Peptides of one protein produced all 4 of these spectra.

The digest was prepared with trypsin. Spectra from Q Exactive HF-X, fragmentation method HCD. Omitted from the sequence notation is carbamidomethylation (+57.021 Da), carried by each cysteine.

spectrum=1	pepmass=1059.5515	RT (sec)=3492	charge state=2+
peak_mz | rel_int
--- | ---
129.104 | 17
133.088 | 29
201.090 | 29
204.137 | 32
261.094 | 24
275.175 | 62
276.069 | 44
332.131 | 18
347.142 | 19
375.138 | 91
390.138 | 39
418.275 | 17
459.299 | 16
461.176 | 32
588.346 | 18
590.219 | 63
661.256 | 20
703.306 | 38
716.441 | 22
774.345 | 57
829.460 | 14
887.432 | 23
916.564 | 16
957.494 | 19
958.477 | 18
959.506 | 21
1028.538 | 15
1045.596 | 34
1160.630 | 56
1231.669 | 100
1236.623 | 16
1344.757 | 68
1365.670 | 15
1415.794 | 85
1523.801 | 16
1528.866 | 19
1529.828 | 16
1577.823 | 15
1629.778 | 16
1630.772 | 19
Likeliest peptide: AEMEEIALADETVKEAIAGK
Est. probability: 0.99
Lower-ranked matches: none in contention
Peak assignments: y1-18 (129.104) | b2 (201.090) | y2 (204.137) | internal EM (261.094) | y3 (275.175) | b3 (332.131) | internal EME (390.138) | y5 (459.299) | b4 (461.176) | y6 (588.346) | b5 (590.219) | b6 (703.306) | y7 (716.441) | b7 (774.345) | y16^2 (829.460) | b8 (887.432) | y9 (916.564) | b9 (958.477) | y18^2 (959.506) | y10 (1045.596) | y11 (1160.630) | y12 (1231.669) | y13 (1344.757) | y14 (1415.794) | y15 (1528.866)

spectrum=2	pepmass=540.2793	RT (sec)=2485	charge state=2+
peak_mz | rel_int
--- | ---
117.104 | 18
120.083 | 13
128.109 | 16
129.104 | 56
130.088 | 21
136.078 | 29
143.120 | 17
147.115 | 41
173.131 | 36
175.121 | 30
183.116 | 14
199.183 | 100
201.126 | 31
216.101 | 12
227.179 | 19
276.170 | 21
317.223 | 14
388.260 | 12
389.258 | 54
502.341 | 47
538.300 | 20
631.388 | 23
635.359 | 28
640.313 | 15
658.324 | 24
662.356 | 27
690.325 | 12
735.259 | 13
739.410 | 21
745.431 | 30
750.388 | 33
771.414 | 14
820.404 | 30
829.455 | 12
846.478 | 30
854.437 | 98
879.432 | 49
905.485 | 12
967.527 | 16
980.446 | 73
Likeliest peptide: VTEDFEALR
Est. probability: 0.99
Lower-ranked matches: none in contention
Peak assignments: F immonium (120.083) | a2 (173.131) | y1 (175.121) | b2-18 (183.116) | b2 (201.126) | y5 (635.359) | y6 (750.388) | y7 (879.432)
Looks chimeric with: KENQASITNELITR (3+, m/z 539.63): y2 (276.170) | y3 (389.258) | y4 (502.341) | y5 (631.388) | b6 (658.324) | y6 (745.431) | b7 (771.414) | y7 (846.478)

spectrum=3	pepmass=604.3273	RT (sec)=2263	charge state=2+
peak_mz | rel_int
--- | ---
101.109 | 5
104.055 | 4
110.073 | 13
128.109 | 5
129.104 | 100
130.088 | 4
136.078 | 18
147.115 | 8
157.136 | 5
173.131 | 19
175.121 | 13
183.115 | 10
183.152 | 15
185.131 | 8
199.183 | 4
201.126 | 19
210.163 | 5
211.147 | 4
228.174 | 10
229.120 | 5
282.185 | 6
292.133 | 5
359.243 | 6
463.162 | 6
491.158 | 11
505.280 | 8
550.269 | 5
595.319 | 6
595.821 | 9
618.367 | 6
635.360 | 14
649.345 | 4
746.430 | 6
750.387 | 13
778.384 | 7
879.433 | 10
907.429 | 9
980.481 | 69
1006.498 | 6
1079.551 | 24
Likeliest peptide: KVTEDFEALR
Est. probability: 0.99
Lower-ranked matches: none in contention
Peak assignments: a1 (101.109) | y1 (175.121) | b2-18 (210.163) | b2-17 (211.147) | b2 (228.174) | y3 (359.243) | p-18^2 (595.319) | p-18^2 iso1 (595.821) | y5 (635.360) | y6 (750.387) | y7 (879.433) | y8 (980.481) | y9 (1079.551)
Looks chimeric with: VTVEEVNAAM[+15.9949]K (2+, m/z 603.81): y1 (147.115) | b2 (201.126) | y5 (550.269) | y6 (649.345) | y7 (778.384) | y8 (907.429) | y9 (1006.498)

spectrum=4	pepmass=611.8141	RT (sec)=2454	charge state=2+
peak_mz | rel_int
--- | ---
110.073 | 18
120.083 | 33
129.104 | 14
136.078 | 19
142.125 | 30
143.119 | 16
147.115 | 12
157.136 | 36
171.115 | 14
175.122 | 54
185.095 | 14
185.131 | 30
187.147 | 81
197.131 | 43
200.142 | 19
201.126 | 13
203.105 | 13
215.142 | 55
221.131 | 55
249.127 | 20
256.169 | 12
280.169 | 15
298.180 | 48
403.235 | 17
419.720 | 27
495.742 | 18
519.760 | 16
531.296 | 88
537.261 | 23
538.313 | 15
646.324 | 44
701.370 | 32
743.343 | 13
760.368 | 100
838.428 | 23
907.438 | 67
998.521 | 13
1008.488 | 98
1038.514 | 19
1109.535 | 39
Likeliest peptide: ITTFNDGALDR
Est. probability: 0.99
Lower-ranked matches: none in contention
Peak assignments: F immonium (120.083) | internal AL-28 (157.136) | y1 (175.122) | internal TT-18 (185.095) | internal AL (185.131) | a2 (187.147) | b2-18 (197.131) | internal TT (203.105) | b2 (215.142) | internal TF-28 (221.131) | internal TF (249.127) | b3-18 (298.180) | y3 (403.235) | y9-18^2 (495.742) | y5 (531.296) | y6 (646.324) | y7-17 (743.343) | y7 (760.368) | y8 (907.438) | y9 (1008.488) | y10 (1109.535)

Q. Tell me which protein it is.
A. Leucine--tRNA ligase (leuS, A0AAW8RHJ0, Carnobacterium divergens).

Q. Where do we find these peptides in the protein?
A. ITTFNDGALDR (645-655), KVTEDFEALR (663-672), VTEDFEALR (664-672), AEMEEIALADETVKEAIAGK (767-786).

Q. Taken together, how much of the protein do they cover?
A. 5% of the sequence (41 out of 804 residues).